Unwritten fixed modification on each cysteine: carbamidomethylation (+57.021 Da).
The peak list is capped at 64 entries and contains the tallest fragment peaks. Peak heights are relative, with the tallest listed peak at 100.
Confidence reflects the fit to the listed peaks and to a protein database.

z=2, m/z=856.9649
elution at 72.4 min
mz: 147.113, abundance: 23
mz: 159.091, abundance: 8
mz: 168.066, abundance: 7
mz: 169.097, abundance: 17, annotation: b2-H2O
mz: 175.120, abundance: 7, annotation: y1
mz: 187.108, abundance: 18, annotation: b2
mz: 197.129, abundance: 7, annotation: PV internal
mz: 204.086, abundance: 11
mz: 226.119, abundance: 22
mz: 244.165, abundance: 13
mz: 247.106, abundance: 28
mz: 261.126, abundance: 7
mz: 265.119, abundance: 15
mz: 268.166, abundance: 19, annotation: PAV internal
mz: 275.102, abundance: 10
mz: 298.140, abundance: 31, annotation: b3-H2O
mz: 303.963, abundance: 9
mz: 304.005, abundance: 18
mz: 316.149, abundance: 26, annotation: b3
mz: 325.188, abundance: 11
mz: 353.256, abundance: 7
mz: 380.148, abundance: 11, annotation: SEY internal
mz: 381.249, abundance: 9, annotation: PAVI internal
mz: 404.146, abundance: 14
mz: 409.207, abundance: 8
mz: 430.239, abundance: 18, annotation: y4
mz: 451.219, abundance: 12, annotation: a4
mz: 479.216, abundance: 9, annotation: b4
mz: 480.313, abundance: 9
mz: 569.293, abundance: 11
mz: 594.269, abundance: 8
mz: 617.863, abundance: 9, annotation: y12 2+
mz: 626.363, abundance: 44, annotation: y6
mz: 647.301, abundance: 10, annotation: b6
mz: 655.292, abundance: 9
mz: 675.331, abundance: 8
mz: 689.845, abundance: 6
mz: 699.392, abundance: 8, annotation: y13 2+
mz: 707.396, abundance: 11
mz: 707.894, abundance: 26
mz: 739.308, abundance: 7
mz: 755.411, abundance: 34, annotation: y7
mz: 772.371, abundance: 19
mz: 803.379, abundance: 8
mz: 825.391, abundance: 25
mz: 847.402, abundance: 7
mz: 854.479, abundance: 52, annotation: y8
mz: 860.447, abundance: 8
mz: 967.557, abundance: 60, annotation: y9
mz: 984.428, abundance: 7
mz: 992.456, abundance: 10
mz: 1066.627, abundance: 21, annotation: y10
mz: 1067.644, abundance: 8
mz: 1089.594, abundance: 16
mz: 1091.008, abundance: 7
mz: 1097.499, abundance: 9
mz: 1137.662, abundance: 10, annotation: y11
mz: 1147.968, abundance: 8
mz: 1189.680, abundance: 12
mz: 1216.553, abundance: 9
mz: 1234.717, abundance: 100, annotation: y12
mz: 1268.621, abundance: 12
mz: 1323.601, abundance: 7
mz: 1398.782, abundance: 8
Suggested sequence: VSEYPAVIVEPVPSAR
Confidence: 0.99
Alternative assignments: none close
Modifications: none | Molecular formula: C78H125N19O24 | Share of listed intensity explained: 52% | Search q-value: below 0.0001 | From protein: E74 like ETS transcription factor 2 (ELF2, A0ABI0NTZ4) | Taxon: Bos taurus | Neutral mass: 1711.915 Da

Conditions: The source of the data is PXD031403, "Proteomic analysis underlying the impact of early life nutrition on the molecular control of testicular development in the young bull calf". The sample analysed here came from Bos taurus. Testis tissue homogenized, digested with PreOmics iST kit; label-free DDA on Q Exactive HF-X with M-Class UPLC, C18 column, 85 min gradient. Sample conditions: material: testes parenchyma. enzyme=trypsin. Fragmentation | HCD.